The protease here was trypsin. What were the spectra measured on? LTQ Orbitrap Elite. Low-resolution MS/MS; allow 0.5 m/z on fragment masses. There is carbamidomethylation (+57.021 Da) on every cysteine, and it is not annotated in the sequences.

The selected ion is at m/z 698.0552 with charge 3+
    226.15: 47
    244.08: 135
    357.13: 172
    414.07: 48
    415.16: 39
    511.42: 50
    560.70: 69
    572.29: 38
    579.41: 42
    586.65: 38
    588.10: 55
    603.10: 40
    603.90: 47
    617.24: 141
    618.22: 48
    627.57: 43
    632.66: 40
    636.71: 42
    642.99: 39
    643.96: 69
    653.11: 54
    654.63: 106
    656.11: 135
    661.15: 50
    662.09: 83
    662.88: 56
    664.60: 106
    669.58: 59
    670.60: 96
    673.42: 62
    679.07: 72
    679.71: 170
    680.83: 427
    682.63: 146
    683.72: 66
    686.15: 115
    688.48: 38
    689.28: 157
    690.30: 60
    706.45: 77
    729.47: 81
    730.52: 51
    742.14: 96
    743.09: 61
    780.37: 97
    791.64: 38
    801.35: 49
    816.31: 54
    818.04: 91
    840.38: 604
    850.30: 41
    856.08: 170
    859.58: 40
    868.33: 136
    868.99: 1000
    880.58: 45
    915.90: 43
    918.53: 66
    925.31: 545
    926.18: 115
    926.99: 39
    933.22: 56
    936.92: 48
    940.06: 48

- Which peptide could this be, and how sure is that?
  NEIGPVATPDKIQFAPGLPK (prob. 99%)

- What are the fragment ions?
  840.38 (b16²⁺ or y16²⁺) | 925.31 (y18²⁺ or b18²⁺) | 357.13 (b3 or y3) | 682.63 (b13²⁺) | 617.24 (y18³⁺) | 868.33 (b17²⁺ or y17²⁺) | 656.11 (y12²⁺) | 244.08 (y2 or b2) | 742.14 (y14²⁺) | 729.47 (y7) | 706.45 (y13²⁺) | 414.07 (b4)

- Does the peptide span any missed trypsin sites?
  It contains 1, located after K11.

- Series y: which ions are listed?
  y7, y12, y13, y14 and y18.

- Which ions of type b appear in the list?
  b4 and b13.

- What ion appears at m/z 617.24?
  m/z 617.24, ion y18³⁺, the last 18 residues (IGPVATPDKIQFAPGLPK), charge 3+.